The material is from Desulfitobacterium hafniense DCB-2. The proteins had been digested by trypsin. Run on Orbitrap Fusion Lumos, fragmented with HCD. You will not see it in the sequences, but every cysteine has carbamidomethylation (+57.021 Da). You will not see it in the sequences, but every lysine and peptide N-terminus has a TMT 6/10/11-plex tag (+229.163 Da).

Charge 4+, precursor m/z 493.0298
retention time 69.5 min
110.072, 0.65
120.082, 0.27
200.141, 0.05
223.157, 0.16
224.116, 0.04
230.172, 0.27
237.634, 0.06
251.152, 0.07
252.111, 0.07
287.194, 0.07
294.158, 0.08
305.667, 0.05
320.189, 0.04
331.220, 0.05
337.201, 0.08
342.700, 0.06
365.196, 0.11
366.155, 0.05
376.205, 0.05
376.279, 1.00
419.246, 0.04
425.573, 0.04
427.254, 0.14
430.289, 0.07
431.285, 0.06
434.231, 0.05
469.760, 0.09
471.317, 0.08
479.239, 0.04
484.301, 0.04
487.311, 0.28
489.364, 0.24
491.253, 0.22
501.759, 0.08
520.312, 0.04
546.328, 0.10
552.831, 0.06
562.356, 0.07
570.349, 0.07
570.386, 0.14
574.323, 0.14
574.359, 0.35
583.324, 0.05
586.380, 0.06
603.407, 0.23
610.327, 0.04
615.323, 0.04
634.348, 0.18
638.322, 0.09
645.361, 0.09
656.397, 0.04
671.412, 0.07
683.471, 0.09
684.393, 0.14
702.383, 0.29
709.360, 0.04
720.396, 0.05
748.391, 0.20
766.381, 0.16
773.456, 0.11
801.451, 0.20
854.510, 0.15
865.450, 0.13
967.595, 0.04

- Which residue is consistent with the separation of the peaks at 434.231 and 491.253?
  Here the gap is 57.022, a match for glycine (G) with its residue mass of 57.021.

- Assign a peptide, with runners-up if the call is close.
  GM(ox)GFAGVHIGGHNIK (confident, 99%)

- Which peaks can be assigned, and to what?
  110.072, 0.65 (imm H)
120.082, 0.27 (imm F)
200.141, 0.05 (?)
223.157, 0.16 (int. HI-CO)
224.116, 0.04 (int. HN-CO)
230.172, 0.27 (tag ion)
237.634, 0.06 (?)
251.152, 0.07 (int. HI)
252.111, 0.07 (int. HN)
287.194, 0.07 (b1)
294.158, 0.08 (int. GVH)
305.667, 0.05 (?)
320.189, 0.04 (?)
331.220, 0.05 (?)
337.201, 0.08 (?)
342.700, 0.06 (?)
365.196, 0.11 (int. HNI)
366.155, 0.05 (int. GGHN)
376.205, 0.05 (?)
376.279, 1.00 (y1)
419.246, 0.04 (y6-NH3 2+)
425.573, 0.04 (?)
427.254, 0.14 (b3-CH4SO)
430.289, 0.07 (?)
431.285, 0.06 (?)
434.231, 0.05 (b2)
469.760, 0.09 (?)
471.317, 0.08 (?)
479.239, 0.04 (?)
484.301, 0.04 (y7 2+)
487.311, 0.28 (?)
489.364, 0.24 (y2)
491.253, 0.22 (b3)
501.759, 0.08 (b8 2+)
520.312, 0.04 (?)
546.328, 0.10 (?)
552.831, 0.06 (y8 2+)
562.356, 0.07 (?)
570.349, 0.07 (?)
570.386, 0.14 (?)
574.323, 0.14 (b4-CH4SO)
574.359, 0.35 (?)
583.324, 0.05 (?)
586.380, 0.06 (y3-NH3)
603.407, 0.23 (y3)
610.327, 0.04 (a4)
615.323, 0.04 (b11 2+)
634.348, 0.18 (?)
638.322, 0.09 (b4)
645.361, 0.09 (b5-CH4SO)
656.397, 0.04 (?)
671.412, 0.07 (?)
683.471, 0.09 (?)
684.393, 0.14 (?)
702.383, 0.29 (b6-CH4SO)
709.360, 0.04 (b5)
720.396, 0.05 (?)
748.391, 0.20 (?)
766.381, 0.16 (b6)
773.456, 0.11 (?)
801.451, 0.20 (b7-CH4SO)
854.510, 0.15 (y6)
865.450, 0.13 (b7)
967.595, 0.04 (y7)

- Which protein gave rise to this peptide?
  Methylenetetrahydrofolate reductase (Dhaf_0077, B8FY41), residues 283 to 297.

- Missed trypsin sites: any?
  Missed cleavages: none.